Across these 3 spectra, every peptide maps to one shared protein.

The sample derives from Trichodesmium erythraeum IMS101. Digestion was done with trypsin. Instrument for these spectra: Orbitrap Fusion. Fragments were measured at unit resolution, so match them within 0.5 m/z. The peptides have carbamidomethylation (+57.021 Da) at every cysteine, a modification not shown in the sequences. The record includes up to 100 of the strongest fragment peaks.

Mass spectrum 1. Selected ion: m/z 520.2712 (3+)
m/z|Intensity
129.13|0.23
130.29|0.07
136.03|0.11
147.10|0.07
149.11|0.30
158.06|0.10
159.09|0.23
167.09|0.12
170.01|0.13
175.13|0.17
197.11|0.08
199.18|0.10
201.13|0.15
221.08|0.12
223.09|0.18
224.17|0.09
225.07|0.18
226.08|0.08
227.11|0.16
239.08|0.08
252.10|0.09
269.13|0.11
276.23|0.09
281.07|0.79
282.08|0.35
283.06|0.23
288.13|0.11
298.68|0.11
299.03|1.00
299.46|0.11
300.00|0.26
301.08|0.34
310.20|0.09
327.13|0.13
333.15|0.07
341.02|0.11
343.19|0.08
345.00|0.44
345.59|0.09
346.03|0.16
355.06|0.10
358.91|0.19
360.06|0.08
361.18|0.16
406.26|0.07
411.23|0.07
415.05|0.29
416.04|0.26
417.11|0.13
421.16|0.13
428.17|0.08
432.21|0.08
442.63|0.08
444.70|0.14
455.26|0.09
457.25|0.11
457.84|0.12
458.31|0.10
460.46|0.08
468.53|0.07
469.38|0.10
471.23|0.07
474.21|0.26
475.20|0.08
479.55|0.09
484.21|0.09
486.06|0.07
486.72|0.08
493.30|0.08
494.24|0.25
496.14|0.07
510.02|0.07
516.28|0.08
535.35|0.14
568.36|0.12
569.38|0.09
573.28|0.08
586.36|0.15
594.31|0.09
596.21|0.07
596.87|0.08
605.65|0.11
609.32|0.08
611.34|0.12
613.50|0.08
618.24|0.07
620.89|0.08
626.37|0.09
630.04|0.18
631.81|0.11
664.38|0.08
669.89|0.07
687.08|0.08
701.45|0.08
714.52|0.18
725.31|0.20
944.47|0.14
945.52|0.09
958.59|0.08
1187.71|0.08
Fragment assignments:
mz,ion
158.06,y1-NH3
159.09,immonium W
175.13,y1
288.13,y2
301.08,b2
358.91,b6++
455.26,b4-H2O
568.36,y5-H2O
586.36,y5
594.31,y10++
620.89,y11-H2O++
630.04,y11++
687.08,y12++
714.52,y6
958.59,y8
1187.71,y10
Best candidate: WNATQDEKQAVIR, 99%

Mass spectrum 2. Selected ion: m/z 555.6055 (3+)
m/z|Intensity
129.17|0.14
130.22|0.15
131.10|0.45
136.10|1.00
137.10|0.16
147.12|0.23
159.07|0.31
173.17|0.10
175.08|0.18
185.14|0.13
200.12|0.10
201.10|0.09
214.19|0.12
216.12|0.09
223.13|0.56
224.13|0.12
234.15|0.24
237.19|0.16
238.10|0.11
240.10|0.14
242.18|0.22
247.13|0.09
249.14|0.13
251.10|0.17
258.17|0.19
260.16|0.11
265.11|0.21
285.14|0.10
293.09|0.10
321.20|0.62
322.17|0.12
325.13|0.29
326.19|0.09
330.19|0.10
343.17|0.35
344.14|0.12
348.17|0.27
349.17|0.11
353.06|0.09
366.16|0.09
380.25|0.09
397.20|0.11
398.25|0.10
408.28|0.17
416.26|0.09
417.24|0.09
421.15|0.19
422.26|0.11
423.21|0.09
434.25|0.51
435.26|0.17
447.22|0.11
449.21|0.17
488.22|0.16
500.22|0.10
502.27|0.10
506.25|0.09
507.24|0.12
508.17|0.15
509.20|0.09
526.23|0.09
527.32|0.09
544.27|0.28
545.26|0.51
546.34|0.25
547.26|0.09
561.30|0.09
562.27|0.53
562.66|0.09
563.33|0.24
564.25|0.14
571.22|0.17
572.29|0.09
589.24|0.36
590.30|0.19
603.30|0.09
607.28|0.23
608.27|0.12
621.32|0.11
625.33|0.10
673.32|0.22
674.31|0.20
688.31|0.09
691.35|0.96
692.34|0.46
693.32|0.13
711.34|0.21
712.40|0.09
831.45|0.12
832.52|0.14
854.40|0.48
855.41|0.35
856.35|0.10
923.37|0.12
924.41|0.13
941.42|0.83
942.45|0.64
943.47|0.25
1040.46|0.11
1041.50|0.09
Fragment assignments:
mz,ion
131.10,a2
136.10,immonium Y
147.12,y1
159.07,b2
216.12,y2-H2O
234.15,y2
260.16,b3
321.20,y3
343.17,b4-H2O
416.26,y4-H2O
417.24,y4-NH3
434.25,y4
435.26,y4 13C
506.25,b5-H2O
544.27,y5-H2O
545.26,y5-NH3
546.34,y5-NH3 13C
562.27,y5
571.22,y10++
607.28,b6-H2O or b11-H2O++
625.33,b6
673.32,y6-H2O or b12++
691.35,y6
692.34,y6 13C
854.40,y7
941.42,y8
942.45,y8 13C
1040.46,y9
1041.50,y9 13C
Best candidate: SATTYTVSYEQLSSK, 99%

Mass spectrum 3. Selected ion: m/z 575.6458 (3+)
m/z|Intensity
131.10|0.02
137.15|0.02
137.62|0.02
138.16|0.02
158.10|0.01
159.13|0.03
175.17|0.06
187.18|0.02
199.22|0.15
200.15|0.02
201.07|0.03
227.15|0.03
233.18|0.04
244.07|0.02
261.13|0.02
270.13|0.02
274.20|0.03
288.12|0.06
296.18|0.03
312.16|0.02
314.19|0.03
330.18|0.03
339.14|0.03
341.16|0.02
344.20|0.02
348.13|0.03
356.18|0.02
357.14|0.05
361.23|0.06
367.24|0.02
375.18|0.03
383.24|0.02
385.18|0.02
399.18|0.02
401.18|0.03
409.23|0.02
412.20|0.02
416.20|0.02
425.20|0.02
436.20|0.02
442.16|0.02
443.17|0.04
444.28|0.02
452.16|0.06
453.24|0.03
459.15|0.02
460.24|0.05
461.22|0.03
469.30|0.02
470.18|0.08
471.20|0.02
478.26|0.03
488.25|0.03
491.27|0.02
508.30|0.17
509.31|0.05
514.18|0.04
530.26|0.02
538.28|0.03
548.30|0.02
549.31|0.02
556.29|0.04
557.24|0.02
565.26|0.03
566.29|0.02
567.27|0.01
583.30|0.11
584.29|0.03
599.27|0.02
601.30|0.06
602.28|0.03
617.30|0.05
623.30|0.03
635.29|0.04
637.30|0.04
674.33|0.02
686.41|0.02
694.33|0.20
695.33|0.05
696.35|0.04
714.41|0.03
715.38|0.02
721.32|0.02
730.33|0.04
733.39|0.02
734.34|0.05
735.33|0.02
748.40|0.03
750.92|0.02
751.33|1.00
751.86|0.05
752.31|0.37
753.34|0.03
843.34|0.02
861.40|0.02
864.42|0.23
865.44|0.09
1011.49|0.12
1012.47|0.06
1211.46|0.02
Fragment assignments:
mz,ion
137.62,y2++
175.17,y1
199.22,a2
227.15,b2
274.20,y2
296.18,b3-H2O
314.19,b3
361.23,y3
508.30,y4
509.31,y4 13C
514.18,b5
583.30,b6-H2O
584.29,b6-H2O 13C
601.30,b6
602.28,b6 13C
637.30,y5
694.33,y6
695.33,y6 13C
714.41,b7
733.39,y7-H2O
734.34,y7-NH3
735.33,y7-NH3 13C
751.33,y7
864.42,y8
865.44,y8 13C
1011.49,y9
1012.47,y9 13C
Best candidate: LISAESLFIGGEFSVR, 99%

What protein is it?
Phycobilisome linker polypeptide (Tery_4105, Q10XB1).

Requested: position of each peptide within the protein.
WNATQDEKQAVIR (15-27), LISAESLFIGGEFSVR (45-60), SATTYTVSYEQLSSK (221-235).

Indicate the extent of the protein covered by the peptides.
The peptides include 44 of the 253 residues of the protein (17%).